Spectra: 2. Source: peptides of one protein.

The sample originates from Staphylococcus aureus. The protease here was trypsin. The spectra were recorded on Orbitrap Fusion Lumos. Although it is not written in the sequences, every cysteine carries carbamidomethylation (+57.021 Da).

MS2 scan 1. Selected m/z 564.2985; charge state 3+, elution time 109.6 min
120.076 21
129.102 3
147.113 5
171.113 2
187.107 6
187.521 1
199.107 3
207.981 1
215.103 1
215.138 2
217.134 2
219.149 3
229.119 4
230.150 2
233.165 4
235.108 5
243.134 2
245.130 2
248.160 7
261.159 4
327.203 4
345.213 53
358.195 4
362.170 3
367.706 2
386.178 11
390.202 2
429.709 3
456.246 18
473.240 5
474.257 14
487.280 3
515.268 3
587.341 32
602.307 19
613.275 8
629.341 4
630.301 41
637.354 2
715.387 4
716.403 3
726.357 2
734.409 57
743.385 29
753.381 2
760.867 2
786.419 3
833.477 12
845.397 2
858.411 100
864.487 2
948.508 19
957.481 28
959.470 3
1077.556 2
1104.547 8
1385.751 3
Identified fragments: y1-H2O at 129.102; y1 at 147.113; internal-PT-CO at 171.113; internal-DV-CO at 187.107; internal-PT at 199.107; internal-DV at 215.103; internal-LE-CO at 215.138; internal-PF-CO at 217.134; y4-NH3(2+) at 229.119; y2-H2O at 230.150; internal-FI-CO at 233.165; internal-LE at 243.134; internal-PF at 245.130; y2 at 248.160; internal-FI at 261.159; y3-H2O at 327.203; y3 at 345.213; internal-DVF at 362.170; y6(2+) at 367.706; b3 at 386.178; internal-FLE at 390.202; b7(2+) at 429.709; y4-H2O at 456.246; internal-PFID at 473.240; y4 at 474.257; y5 at 587.341; a5 at 602.307; b5-NH3 at 613.275; b5 at 630.301; a6 at 715.387; y6-H2O at 716.403; b6-NH3 at 726.357; y6 at 734.409; b6 at 743.385; y7 at 833.477; b7 at 858.411; y8 at 948.508; b8 at 957.481; b9 at 1104.547
Call: DNRPFIDVFLEPTK 99%

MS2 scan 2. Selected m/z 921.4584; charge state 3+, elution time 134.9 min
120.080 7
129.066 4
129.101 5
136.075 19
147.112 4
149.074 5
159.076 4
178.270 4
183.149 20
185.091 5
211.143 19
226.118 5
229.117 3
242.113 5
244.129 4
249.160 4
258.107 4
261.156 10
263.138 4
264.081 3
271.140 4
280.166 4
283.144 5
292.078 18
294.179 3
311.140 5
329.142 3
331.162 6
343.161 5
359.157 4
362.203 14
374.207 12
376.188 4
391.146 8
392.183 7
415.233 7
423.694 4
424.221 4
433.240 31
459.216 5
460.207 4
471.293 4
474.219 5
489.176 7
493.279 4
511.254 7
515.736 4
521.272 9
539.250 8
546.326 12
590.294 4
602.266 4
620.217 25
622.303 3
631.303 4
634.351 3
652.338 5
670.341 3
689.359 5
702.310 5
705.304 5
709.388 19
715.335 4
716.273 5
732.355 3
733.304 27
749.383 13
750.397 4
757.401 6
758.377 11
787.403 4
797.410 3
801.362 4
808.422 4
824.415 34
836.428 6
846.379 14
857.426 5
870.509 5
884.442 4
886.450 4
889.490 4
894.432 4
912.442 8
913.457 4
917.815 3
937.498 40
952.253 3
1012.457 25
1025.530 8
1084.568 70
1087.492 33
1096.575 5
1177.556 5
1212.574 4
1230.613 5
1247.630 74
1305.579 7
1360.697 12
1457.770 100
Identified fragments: F immonium at 120.080; internal-GA at 129.066; y1-H2O at 129.101; Y immonium at 136.075; y1 at 147.112; internal-TG at 159.076; internal-PL-CO at 183.149; internal-PL at 211.143; internal-DI at 229.117; y2-NH3 at 244.129; internal-GAE at 258.107; y2 at 261.156; a2 at 264.081; internal-YF-CO at 283.144; b2 at 292.078; internal-YF at 311.140; internal-TTGA at 331.162; internal-NDI at 343.161; internal-TGAE at 359.157; y3 at 362.203; internal-PLY at 374.207; internal-FLD at 376.188; b3 at 391.146; internal-LDY at 392.183; y4-H2O at 415.233; internal-LYF at 424.221; y4 at 433.240; internal-CVND at 489.176; internal-PLYF at 521.272; internal-YFLD at 539.250; y5 at 546.326; b5 at 620.217; a6 at 705.304; y6 at 709.388; b6-NH3 at 716.273; b6 at 733.304; internal-PLYFLD at 749.383; y7 at 824.415; b7 at 846.379; y8 at 937.498; y9 at 1084.568; b10-H2O at 1087.492; y10-NH3 at 1230.613; y10 at 1247.630; b12 at 1305.579; y12 at 1457.770
Call: MCVNDILTTGAEPLYFLDYIATNK 90%

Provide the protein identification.
Phosphoribosylformylglycinamidine cyclo-ligase (purM, P67721).

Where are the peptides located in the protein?
MCVNDILTTGAEPLYFLDYIATNK (87-110), DNRPFIDVFLEPTK (210-223).

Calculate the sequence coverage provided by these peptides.
38 of 342 residues; coverage 11%.